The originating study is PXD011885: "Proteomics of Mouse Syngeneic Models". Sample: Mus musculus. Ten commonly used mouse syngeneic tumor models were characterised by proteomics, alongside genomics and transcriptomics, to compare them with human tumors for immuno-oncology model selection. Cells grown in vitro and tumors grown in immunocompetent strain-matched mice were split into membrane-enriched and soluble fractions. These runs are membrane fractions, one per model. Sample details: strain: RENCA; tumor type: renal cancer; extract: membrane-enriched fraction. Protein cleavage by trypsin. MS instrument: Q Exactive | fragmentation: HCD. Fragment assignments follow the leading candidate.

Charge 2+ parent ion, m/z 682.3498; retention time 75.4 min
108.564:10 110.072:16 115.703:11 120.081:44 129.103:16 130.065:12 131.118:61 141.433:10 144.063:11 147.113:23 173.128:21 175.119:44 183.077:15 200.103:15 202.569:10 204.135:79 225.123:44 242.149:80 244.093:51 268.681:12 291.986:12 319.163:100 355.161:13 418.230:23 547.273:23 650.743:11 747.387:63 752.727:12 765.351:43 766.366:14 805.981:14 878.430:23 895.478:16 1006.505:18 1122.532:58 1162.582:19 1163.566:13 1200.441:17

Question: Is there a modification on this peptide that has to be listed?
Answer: Modified: yes (deamidation on N10).

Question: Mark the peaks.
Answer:
y1 +K: 147.113
y2 +G: 204.135
y3 +N[Deamidated]: 319.163
y4 +V: 418.230
y5 +E: 547.273
y7 +SL: 747.387
y10 +NNF: 1122.532
b2 +LQ: 242.149
y1-H2O: 129.103
b2-NH3: 225.123
immonium F: 120.081

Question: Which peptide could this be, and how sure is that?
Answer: {"LQNNFSLEVN[Deamidated]GK": "99%"}